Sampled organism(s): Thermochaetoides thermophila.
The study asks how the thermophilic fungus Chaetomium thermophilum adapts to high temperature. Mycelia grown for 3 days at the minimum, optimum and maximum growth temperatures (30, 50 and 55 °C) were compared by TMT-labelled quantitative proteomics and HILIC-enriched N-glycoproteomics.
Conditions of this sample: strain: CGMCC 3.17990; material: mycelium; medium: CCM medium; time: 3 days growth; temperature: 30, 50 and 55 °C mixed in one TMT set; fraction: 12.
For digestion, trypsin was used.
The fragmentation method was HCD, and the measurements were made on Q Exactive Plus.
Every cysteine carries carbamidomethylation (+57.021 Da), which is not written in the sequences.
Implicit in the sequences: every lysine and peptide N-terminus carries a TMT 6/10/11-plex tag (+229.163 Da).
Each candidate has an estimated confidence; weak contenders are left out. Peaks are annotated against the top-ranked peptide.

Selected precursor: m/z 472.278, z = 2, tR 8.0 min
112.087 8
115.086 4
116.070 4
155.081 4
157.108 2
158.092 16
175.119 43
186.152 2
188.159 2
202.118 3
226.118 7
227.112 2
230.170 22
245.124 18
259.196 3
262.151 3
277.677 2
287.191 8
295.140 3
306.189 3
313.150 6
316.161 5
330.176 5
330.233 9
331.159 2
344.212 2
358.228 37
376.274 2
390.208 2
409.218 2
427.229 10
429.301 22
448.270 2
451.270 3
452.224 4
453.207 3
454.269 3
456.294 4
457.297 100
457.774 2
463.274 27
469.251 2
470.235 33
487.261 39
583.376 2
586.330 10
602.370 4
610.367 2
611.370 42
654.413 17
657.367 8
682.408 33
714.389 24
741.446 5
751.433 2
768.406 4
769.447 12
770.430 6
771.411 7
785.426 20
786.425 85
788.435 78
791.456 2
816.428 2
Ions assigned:
112.087,R-17 immonium
155.081,int. PG
157.108,y1-18
158.092,y1-17
175.119,y1
226.118,int. PGA
230.170,intact tag
245.124,y2-17
259.196,a1
262.151,y2
287.191,b1
313.150,int. PGAS
316.161,y3-17
330.233,a2
358.228,b2
390.208,y4
429.301,a3
457.297,b3
463.274,parent-18^2
469.251,y5-18
470.235,y5-17
487.261,y5
583.376,a5
586.330,y6
611.370,b5
654.413,a6
657.367,y7
682.408,b6
741.446,a7
751.433,b7-18
769.447,b7
Rank 1: GAVPGASR
Confidence: 0.99
Mods: only the fixed ones | Formula: C37[13C]4H71N12[15N]O12 | Intensity explained: 64% | Cleavages seen: 7 of 7 | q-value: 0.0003 | Source protein: Cytochrome oxidase c assembly-domain-containing protein (CTHT_0044980, G0S990) | Location: 35-42 | Organism: Chaetomium thermophilum | Precursor neutral mass: 942.541 Da